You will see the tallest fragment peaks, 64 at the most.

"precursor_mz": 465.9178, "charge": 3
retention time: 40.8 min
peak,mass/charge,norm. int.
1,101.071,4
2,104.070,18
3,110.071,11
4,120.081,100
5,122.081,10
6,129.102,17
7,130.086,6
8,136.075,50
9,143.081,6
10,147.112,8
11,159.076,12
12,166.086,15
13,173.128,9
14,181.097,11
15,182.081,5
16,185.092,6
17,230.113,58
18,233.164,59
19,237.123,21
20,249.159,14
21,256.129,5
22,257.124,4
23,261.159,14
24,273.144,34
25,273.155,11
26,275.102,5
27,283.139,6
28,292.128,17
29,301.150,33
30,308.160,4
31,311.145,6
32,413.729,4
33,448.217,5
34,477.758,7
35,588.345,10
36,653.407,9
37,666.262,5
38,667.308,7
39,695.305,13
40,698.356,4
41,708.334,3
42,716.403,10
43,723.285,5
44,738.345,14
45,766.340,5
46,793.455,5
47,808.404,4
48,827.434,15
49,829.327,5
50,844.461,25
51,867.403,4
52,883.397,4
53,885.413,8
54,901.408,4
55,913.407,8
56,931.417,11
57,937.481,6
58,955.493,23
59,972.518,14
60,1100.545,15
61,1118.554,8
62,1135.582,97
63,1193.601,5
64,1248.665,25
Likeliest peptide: FLYQQQGRLDK
Probability correct: 99%
Lower-ranked matches: none
Formula: C63H98N18O18
Monoisotopic mass: 1394.7306 Da
Error: +0.7 ppm
Observed mass: 1394.732 Da
Residues the ladder does not order: G7-D10
Assignments: 147.11 y_1, 588.35 y_5, 716.40 y_6, 844.46 y_7, 972.52 y_8, 1135.58 y_9, 1248.67 y_10, 261.16 b_2, 808.40 b_6, 129.10 y_1-H2O, 130.09 y_1-NH3, 827.43 y_7-NH3, 413.73 y_7-H2O(2+), 955.49 y_8-NH3, 477.76 y_8-H2O(2+), 1118.55 y_9-NH3, 233.16 a_2, 257.12 internal QQ, 292.13 internal YQ, 101.07 immonium Q, 120.08 immonium F, 136.08 immonium Y

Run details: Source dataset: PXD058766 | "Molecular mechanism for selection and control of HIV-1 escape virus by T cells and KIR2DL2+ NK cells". Organisms in this study: Homo sapiens and Human immunodeficiency virus 1. Sample conditions: strain: CD4.221-C*12:02; material: B lymphoblastoid cells; treatment: HIV-1 NL4-3 infection; genotype: virus wild type; time: 3 days post infection; extract: HLA class I peptides (W6/32 immunoprecipitation); fraction: even fraction pool. Measurement was carried out with no protease digestion. For these measurements the instrument was Q Exactive HF.